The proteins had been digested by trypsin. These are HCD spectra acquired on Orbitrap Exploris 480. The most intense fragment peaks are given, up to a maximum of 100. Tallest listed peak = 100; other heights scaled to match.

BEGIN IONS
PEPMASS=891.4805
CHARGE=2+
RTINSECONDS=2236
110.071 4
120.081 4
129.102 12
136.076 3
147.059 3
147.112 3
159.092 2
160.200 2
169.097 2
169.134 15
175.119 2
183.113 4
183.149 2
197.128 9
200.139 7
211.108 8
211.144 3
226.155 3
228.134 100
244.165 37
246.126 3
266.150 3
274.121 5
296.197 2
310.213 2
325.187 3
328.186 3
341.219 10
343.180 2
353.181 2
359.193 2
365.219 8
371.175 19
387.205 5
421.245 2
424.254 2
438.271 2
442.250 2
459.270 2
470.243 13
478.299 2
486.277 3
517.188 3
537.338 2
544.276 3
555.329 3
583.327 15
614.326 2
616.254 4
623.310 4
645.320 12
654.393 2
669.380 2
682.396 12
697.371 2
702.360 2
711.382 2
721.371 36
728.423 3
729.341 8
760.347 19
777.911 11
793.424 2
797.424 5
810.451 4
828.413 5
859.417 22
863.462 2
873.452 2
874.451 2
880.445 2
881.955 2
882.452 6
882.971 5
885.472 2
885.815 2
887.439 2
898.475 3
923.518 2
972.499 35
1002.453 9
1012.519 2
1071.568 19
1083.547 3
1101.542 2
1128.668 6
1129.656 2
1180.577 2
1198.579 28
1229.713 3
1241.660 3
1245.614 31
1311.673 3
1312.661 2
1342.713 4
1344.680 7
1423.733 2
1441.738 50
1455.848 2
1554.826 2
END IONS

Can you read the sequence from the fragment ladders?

The precursor ion at m/z 891.4805 carries charge 2+, so its neutral mass is 1780.946 Da.

y-ion series, C-terminus onward, starting at 19.018 (water plus a proton):
y1 147.112: +128.094 = K
y2 244.165: +97.053 = P
y3 359.193: +115.028 = D
y5 544.276: +185.083 = possibly A + N, or G + Q (order not shown)
y6 645.320: +101.044 = T
y7 760.347: +115.027 = D
y8 859.417: +99.070 = V
y9 972.499: +113.082 = L/I
y10 1071.568: +99.069 = V
y 1245.614: +174.046 = possibly A + C, or S + S (order not shown)
y 1344.680: +99.066 = V
y 1441.738: +97.058 = P
y 1554.826: +113.088 = L/I
Delta mass, final y ion to intact peptide (MH+): 227.13 = possibly A + R, or L/I + N, or Q + V (order not shown)

Series: b; read from: N-terminus; start: a proton (1.007):
b2 228.134: +227.127 = possibly A + R, or L/I + N, or Q + V (order not shown)
b3 341.219: +113.085 = L/I
b4 438.271: +97.052 = P
b5 537.338: +99.067 = V
b 711.382: +174.044 = possibly A + C (order not shown)
b 810.451: +99.069 = V

Reading, N- to C-terminus: [gap 227.127]LPV[gap 174.044]VLVDT[gap 185.083]DPK (unresolved stretches are given as masses). L = Leu or Ile.

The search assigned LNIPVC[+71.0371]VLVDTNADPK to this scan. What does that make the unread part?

LN weighs 227.127, for the gap of 227.127.
C[+71.0371] weighs 174.046, for the gap of 174.044.
NA weighs 185.080, for the gap of 185.083.
The peptide's calculated mass is 1780.939 Da.

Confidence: 0.90
Peak annotations:
  129.102 y1-H2O
  147.112 y1
  169.134 PV-CO internal
  183.149 IP-CO internal
  197.128 PV internal
  200.139 a2
  211.108 b2-NH3
  211.144 IP internal
  226.155 y2-H2O
  228.134 b2
  244.165 y2
  246.126 VC[+71.0371]-CO internal
  274.121 VC[+71.0371] internal
  310.213 IPV internal
  325.187 NIP internal
  328.186 LVD internal
  341.219 b3
  359.193 y3
  371.175 PVC[+71.0371] internal
  387.205 C[+71.0371]VL internal
  421.245 b4-NH3
  424.254 NIPV internal
  438.271 b4
  470.243 PVC[+71.0371]V internal
  486.277 VC[+71.0371]VL internal
  537.338 b5
  544.276 y5
  583.327 PVC[+71.0371]VL internal
  623.310 y11++
  645.320 y6
  682.396 PVC[+71.0371]VLV internal
  711.382 b6
  721.371 y13++
  760.347 y7
  777.911 y14++
  793.424 b7-NH3
  810.451 b7
  859.417 y8
  882.971 prec-NH3++
  972.499 y9
  1071.568 y10
  1245.614 y11
  1344.680 y12
  1423.733 y13-H2O
  1441.738 y13
  1554.826 y14